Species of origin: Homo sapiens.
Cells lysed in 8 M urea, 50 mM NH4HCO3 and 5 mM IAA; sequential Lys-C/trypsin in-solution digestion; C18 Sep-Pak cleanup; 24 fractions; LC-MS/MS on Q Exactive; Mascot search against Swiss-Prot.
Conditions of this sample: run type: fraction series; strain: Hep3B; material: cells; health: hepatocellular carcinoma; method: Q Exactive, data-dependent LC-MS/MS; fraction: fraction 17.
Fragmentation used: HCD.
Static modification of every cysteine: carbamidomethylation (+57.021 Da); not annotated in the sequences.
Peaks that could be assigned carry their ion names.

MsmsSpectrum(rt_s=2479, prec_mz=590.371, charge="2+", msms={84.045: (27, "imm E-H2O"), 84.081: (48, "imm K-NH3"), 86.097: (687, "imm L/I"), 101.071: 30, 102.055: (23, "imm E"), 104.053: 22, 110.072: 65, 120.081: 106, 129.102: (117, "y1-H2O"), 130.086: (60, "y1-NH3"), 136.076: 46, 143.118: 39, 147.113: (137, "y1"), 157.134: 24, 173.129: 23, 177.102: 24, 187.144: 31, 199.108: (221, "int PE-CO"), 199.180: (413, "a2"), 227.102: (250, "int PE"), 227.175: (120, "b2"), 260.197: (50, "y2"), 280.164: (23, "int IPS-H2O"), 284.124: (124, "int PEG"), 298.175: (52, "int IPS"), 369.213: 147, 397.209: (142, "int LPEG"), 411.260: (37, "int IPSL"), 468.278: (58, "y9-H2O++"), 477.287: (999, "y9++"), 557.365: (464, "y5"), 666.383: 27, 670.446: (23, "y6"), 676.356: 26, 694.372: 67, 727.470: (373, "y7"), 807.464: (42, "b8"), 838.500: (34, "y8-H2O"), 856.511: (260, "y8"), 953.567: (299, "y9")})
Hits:
1. LLPEGIPSLLK, probability 99%
Chemical formula: C56H98N12O15
Share of listed intensity explained: 88%
Bonds covered: 8 of 10